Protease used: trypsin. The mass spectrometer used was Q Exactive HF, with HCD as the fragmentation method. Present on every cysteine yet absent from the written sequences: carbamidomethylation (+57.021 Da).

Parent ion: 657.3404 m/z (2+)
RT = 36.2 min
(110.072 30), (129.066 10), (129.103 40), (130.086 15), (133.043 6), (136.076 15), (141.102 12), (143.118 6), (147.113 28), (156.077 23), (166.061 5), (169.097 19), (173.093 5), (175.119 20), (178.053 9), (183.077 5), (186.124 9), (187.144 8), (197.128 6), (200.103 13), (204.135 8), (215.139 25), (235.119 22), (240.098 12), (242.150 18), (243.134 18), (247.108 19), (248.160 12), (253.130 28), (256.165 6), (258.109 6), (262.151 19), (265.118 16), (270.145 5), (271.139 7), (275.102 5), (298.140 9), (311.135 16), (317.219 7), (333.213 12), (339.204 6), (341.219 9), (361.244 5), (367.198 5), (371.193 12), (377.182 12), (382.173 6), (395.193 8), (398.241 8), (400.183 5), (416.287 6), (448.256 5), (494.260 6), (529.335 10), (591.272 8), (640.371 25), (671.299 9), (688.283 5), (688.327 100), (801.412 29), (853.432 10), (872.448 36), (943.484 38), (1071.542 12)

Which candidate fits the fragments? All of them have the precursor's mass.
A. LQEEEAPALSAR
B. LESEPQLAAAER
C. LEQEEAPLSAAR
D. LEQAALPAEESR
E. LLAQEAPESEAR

D fits best.

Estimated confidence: high
Fragment matches: 175.119: y1, 215.139: a2, 243.134: b2, 256.165: internal AAL, 262.151: y2, 271.139: internal QAA, 298.140: internal PAE, 371.193: b3, 400.183: internal EQAA, 591.272: y5, 671.299: y6-NH3, 688.327: y6, 801.412: y7, 872.448: y8, 943.484: y9, 1071.542: y10